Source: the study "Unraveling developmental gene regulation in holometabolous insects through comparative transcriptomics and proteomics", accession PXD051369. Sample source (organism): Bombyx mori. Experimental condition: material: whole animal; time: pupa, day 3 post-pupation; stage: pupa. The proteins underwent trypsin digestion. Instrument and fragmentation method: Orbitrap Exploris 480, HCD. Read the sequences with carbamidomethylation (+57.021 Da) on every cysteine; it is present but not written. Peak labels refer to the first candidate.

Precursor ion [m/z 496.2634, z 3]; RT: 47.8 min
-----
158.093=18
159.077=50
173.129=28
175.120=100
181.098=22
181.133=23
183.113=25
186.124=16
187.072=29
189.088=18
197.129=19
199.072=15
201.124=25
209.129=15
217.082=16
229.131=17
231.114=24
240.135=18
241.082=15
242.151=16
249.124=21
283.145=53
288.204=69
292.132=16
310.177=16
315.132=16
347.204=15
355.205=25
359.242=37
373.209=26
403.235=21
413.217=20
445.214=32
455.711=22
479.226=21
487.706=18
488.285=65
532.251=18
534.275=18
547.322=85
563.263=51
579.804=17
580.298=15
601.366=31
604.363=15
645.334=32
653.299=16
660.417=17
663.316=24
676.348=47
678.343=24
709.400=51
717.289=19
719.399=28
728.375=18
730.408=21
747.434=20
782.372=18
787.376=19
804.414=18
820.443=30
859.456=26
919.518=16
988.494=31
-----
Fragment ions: y1 = 175.120, y2 = 288.204, y3 = 359.242, y4 = 488.285, y5 = 601.366, y6 = 730.408, y7 = 859.456, y8 = 988.494, b2 = 242.151, y1-NH3 = 158.093, y11-H2O 2+ = 678.343
Top candidate: LQEKEEEIEAIR
Estimated probability: 99%
Next best: none in contention
Molecular formula: C63H107N17O24
Precursor mass error: +0.6 ppm
Share of listed intensity explained: 25%
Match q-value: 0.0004
Protein match: Paramyosin (100174848, B3VTP0)
Protein positions: 501-512
Measured neutral mass: 1485.768 Da
Order not shown by the fragments: L1-Q2, E3-K4